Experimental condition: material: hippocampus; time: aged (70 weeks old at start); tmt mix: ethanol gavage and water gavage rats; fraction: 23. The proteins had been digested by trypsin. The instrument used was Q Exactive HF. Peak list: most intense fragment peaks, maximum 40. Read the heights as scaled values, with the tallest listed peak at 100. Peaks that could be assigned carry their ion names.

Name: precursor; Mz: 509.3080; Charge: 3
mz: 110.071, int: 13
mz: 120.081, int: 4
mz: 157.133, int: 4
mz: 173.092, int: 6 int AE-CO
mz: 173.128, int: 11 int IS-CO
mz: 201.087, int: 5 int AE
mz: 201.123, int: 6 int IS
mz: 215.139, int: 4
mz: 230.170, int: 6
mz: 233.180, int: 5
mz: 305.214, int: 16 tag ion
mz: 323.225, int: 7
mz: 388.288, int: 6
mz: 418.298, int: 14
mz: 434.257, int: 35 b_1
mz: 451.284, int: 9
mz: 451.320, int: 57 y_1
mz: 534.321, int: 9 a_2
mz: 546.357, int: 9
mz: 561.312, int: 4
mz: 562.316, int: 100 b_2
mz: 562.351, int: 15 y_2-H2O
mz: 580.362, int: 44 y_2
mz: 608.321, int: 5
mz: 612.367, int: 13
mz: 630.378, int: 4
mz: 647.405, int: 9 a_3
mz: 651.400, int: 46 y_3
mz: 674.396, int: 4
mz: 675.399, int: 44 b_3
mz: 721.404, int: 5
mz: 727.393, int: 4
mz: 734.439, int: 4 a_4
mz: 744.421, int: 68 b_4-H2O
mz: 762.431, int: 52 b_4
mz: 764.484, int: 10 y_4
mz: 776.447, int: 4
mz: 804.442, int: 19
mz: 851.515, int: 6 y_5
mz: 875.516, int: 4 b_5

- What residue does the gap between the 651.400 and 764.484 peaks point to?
  Gap 113.084: leucine or isoleucine (L/I), residue mass 113.084.

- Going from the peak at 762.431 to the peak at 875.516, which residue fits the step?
  The distance between the peaks is 113.085, which fits the residue mass of leucine or isoleucine (L/I), 113.084.

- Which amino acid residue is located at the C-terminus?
  Residue: lysine (K).

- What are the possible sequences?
  (+304.21)-EQISLAEK(+304.21)
Est. probability: 99%

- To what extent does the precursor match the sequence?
  With a calculated m/z of 509.3076, the error comes to +0.9 ppm.

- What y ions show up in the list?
  y1, y2, y3, y4 and y5.

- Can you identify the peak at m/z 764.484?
  The ion y_4 gives the peak at m/z 764.484; it corresponds to the last 4 residues (LAEK), charge 1+.